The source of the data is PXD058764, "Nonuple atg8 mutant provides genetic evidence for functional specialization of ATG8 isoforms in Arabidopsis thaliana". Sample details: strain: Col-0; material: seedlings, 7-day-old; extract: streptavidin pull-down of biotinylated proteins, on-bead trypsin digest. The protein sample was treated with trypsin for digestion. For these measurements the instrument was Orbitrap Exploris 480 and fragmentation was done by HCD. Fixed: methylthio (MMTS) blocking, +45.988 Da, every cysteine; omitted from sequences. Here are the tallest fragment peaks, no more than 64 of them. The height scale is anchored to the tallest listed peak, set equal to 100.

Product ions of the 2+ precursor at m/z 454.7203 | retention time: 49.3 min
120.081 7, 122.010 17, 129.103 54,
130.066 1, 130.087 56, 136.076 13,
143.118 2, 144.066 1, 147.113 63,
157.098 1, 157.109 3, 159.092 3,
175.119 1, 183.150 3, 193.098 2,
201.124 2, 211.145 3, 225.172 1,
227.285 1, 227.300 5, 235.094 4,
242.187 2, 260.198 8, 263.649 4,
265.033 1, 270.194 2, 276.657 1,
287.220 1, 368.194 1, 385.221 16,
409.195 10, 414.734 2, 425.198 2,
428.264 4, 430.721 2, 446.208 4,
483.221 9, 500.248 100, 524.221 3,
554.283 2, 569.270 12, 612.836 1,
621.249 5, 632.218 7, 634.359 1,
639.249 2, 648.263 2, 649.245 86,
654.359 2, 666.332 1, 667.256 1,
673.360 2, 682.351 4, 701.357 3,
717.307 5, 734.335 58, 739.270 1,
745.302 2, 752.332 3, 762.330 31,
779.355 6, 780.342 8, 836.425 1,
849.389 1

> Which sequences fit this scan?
{"RLDDCLK": "firm"}

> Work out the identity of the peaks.
147.113,y1 +K
260.198,y2 +L
409.195,y3 +C
524.221,y4 +D
639.249,y5 +D
752.332,y6 +L
270.194,b2 +RL
385.221,b3 +D
500.248,b4 +D
649.245,b5 +C
762.330,b6 +L
129.103,y1-18
130.087,y1-17
242.187,y2-18
368.194,b3-17
483.221,b4-17
632.218,b5-17
745.302,b6-17
621.249,a5
734.335,a6
446.208,precursor-17^2
265.033,int. DC

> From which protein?
3-oxoacyl-[acyl-carrier-protein] synthase I, chloroplastic (KAS1, P52410), residues 127 to 133; number of other genes with the same peptide: 1.

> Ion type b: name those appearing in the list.
b2, b3, b4, b5 and b6.